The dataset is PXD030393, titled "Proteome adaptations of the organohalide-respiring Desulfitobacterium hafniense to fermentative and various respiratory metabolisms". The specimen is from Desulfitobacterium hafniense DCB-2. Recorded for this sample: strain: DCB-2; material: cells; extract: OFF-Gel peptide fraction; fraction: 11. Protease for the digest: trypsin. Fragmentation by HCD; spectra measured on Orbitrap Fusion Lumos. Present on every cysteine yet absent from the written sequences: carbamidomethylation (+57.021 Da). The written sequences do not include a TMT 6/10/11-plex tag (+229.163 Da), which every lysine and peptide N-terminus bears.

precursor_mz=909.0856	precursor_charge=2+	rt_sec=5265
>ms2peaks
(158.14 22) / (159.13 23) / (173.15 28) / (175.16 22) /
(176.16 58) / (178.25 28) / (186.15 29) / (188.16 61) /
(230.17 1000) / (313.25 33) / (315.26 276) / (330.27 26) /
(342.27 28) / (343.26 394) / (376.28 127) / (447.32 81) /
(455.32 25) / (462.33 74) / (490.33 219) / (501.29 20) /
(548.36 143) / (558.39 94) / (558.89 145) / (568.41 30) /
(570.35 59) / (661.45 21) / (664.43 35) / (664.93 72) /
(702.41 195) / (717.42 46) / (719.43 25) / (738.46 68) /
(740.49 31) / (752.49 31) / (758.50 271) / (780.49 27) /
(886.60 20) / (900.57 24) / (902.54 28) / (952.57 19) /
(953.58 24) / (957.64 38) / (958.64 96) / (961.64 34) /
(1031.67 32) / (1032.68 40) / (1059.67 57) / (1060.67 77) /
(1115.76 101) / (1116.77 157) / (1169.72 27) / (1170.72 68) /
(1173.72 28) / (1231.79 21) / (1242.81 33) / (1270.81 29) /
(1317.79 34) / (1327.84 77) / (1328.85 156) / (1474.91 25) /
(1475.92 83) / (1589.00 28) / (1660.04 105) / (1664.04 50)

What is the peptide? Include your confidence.
IFPDKPITAK, 0.99

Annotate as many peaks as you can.
230.17 -> cleaved tag; 315.26 -> a1; 343.26 -> b1; 376.28 -> y1; 447.32 -> y2; 455.32 -> internal KP; 462.33 -> a2; 490.33 -> b2; 548.36 -> y3; 558.39 -> y6++; 568.41 -> internal KPI; 570.35 -> b6-NH3++; 661.45 -> y4; 664.43 -> y8++; 702.41 -> b4; 717.42 -> internal FPDK; 740.49 -> y5-H2O; 758.50 -> y5; 780.49 -> internal PDKPI; 900.57 -> parent-NH3++; 1031.67 -> a5; 1032.68 -> a5 isotope; 1059.67 -> b5; 1115.76 -> y6; 1327.84 -> y8; 1474.91 -> y9

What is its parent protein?
Large ribosomal subunit protein uL16 (rplP, B8G1X3), residues 68 to 77.

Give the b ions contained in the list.
b1, b2, b4 and b5.

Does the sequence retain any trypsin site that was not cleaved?
None.